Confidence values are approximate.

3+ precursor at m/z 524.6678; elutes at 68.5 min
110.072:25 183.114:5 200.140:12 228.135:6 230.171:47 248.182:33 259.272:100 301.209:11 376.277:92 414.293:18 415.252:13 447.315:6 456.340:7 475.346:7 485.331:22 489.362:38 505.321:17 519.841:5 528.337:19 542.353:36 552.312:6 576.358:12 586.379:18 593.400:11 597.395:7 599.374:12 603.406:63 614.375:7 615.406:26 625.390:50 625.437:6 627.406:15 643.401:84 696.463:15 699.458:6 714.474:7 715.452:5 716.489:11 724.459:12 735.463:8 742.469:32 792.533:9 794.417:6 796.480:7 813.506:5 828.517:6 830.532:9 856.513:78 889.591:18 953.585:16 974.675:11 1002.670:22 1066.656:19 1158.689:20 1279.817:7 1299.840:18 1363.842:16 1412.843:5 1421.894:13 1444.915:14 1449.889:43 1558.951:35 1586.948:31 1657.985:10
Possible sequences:
1. [TMT6plex]-ALAGTVNINLK[TMT6plex] (99%)
Modifications: a TMT 6/10/11-plex tag on the N-terminus and a TMT 6/10/11-plex tag on K11 | Elemental formula: C65[13C]8H128N16[15N]2O19 | Matched intensity: 51% | Backbone bonds with an ion: 10 of 10 | Source protein: Aconitate hydratase A (citB, P09339) | Organism: Bacillus subtilis | Measured neutral mass: 1570.982 Da | Termini: one end was not made by the enzyme | Order not fixed by the main ion series: none
Peak assignments: 200.140 -> int. NI-CO | 228.135 -> int. NI | 230.171 -> cleaved tag | 301.209 -> b1+ | 376.277 -> y1+ | 414.293 -> b2+ | 485.331 -> b3+ | 489.362 -> y2+ | 542.353 -> b4+ | 586.379 -> y3-NH3+ | 603.406 -> y3+ | 615.406 -> a5+ | 625.390 -> b5-H2O+ | 643.401 -> b5+ | 699.458 -> y4-NH3+ | 714.474 -> a6+ | 716.489 -> y4+ | 724.459 -> b6-H2O+ | 742.469 -> b6+ | 813.506 -> y5-NH3+ | 828.517 -> a7+ | 830.532 -> y5+ | 856.513 -> b7+

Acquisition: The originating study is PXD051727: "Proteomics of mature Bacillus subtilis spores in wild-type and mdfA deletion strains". The sample was obtained from Bacillus subtilis PY79. Sample details: strain: PY79; material: mature spores; extract: high pH reversed-phase peptide fraction; fraction: 7. The proteins were cleaved with trypsin. For these measurements the instrument was Orbitrap Fusion.